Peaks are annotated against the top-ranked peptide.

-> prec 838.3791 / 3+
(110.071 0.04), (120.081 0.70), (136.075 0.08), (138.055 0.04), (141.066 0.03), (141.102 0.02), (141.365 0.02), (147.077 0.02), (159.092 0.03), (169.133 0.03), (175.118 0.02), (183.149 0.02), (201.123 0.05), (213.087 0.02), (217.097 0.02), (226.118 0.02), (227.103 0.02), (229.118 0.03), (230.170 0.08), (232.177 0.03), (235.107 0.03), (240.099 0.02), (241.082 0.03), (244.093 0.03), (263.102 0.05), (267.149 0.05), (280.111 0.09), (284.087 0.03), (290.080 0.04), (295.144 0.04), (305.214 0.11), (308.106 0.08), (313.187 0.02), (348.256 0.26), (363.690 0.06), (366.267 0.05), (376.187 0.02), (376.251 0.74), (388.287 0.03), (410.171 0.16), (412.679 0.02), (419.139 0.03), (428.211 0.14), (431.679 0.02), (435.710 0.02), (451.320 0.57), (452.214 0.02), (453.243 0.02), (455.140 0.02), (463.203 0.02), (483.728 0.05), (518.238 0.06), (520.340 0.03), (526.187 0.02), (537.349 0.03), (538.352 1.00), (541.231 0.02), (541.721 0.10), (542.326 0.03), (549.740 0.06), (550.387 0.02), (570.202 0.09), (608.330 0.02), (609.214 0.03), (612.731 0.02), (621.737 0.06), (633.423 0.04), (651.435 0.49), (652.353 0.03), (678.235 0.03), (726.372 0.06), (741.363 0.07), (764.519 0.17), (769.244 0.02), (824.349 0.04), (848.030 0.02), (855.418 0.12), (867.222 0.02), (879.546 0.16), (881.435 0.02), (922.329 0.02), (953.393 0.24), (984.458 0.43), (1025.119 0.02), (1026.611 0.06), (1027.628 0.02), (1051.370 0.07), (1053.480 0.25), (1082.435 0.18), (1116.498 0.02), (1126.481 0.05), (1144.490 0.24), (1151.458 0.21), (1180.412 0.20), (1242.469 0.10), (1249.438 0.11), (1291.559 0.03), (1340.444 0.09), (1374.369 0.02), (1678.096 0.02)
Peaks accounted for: 451.320 y1+ +K[TMTpro], 538.352 y2+ +S, 651.435 y3+ +L, 764.519 y4+ +L, 879.546 y5+ +D, 1026.611 y6+ +F, 376.251 b1+ +[TMTpro]-A, 922.329 b5+, 1051.370 b6+ +E, 1180.412 b7+ +E, 1340.444 b8+ +C[Carbamidomethyl], 520.340 y2-H2O+, 633.423 y3-H2O+, 542.326 b3-H3PO4+, 824.349 b5-H3PO4+, 953.393 b6-H3PO4+, 1082.435 b7-H3PO4+, 1242.469 b8-H3PO4+, 348.256 a1+, 201.123 int(LS), 229.118 int(DL), 235.107 int(FD-CO), 263.102 int(FD), 267.149 int(FF-CO), 280.111 int(C[Carbamidomethyl]F-CO), 290.080 int(EC[Carbamidomethyl]), 295.144 int(FF), 308.106 int(C[Carbamidomethyl]F), 376.187 int(FDL), 410.171 int(FFD), 570.202 int(C[Carbamidomethyl]FFD), 120.081 immonium F, 305.214 intact tag
Candidates, best first:
1. [TMTpro]-APS[Phospho]S[Phospho]DEEC[Carbamidomethyl]FFDLLSK[TMTpro] - firm, 99%
Mods: a TMTpro tag on the N-terminus, phosphorylation on S3, phosphorylation on S4, carbamidomethylation on C8 and a TMTpro tag on K15
Elemental formula: C92[13C]14H165N19[15N]4O40P2S
Intensity explained: 64%
Bond coverage: 11 of 14
Protein match: G-protein-signaling modulator 1 (Gpsm1, Q9R080)
Taxon: Rattus norvegicus
Observed mass: 2512.115 Da
Order taken from the database: P2-D5

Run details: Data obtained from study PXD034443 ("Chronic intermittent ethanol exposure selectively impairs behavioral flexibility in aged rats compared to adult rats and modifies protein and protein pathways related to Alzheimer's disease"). The sample derives from Rattus norvegicus. For digestion, trypsin was used. Acquired on Q Exactive HF.